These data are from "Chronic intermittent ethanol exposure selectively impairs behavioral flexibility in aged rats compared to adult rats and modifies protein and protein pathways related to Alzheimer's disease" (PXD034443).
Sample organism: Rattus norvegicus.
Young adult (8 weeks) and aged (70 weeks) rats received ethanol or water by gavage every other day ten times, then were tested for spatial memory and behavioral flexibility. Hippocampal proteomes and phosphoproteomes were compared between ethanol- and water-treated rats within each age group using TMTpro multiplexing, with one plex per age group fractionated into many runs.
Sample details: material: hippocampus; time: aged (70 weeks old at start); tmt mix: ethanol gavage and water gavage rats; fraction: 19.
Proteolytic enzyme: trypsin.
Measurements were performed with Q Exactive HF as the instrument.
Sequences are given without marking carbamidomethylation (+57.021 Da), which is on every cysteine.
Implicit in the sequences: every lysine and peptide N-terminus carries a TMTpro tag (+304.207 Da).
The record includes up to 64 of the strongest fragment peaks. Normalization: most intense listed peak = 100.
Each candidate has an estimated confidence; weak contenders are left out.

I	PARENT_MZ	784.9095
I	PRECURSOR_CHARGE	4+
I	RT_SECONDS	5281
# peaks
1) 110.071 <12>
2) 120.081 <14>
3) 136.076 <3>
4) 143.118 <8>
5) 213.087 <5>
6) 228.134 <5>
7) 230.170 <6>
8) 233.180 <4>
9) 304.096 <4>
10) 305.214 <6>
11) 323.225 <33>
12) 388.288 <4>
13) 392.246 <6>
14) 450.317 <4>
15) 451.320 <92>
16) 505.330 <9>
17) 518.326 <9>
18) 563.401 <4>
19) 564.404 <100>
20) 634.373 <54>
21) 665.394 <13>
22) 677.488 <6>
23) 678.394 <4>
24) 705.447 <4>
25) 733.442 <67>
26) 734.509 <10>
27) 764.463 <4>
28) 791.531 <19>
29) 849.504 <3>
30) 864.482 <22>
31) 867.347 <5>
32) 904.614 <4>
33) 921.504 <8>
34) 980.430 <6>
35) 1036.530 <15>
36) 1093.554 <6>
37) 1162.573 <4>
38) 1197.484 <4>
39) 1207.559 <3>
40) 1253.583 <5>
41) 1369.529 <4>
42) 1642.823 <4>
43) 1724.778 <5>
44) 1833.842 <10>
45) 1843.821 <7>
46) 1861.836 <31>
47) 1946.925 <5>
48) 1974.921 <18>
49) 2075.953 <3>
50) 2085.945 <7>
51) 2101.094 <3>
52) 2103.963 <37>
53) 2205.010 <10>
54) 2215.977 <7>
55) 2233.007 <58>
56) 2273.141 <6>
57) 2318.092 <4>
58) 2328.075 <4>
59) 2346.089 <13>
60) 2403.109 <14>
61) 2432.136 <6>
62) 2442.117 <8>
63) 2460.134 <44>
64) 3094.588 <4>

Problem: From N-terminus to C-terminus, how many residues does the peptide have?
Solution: A total of 23 residues.

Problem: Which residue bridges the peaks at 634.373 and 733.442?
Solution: Observed 99.069, residue mass 99.068, matched to valine (V).

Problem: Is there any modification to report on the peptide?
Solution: No modification to report.

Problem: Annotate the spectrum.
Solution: {"451.320": "y1 +K", "564.404": "y2 +L", "677.488": "y3 +I", "734.509": "y4 +G", "791.531": "y5 +G", "904.614": "y6 +L", "2101.094": "y16", "2273.141": "y18 +GD", "392.246": "b1 +S", "505.330": "b2 +I", "634.373": "b3 +E", "733.442": "b4 +V", "864.482": "b5 +M", "921.504": "b6 +G", "1036.530": "b7 +D", "1093.554": "b8 +G", "1253.583": "b9 +C", "1724.778": "b13", "1861.836": "b14 +H", "1974.921": "b15 +L", "2103.963": "b16 +E", "2233.007": "b17 +E", "2346.089": "b18 +L", "2403.109": "b19 +G", "2460.134": "b20 +G", "1843.821": "b14-18", "2085.945": "b16-18", "2215.977": "b17-17", "2328.075": "b18-18", "2442.117": "b20-18", "705.447": "a4", "1833.842": "a14", "1946.925": "a15", "2205.010": "a17", "2318.092": "a18", "2432.136": "a20", "228.134": "int. LN", "304.096": "int. MGD", "110.071": "imm. H", "305.214": "whole tag"}

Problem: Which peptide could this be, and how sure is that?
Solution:
1. SIEVMGDGCLNDEHLEELGGILK [high]

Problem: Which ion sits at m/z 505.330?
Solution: The peak at m/z 505.330 is the ion b2, which here means the first 2 residues (SI), charge 1+.

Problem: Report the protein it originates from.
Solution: Ran-binding protein 6 (Ranbp6, D4A634), residues 784 to 806.

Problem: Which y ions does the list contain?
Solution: y1, y2, y3, y4, y5, y6, y16 and y18.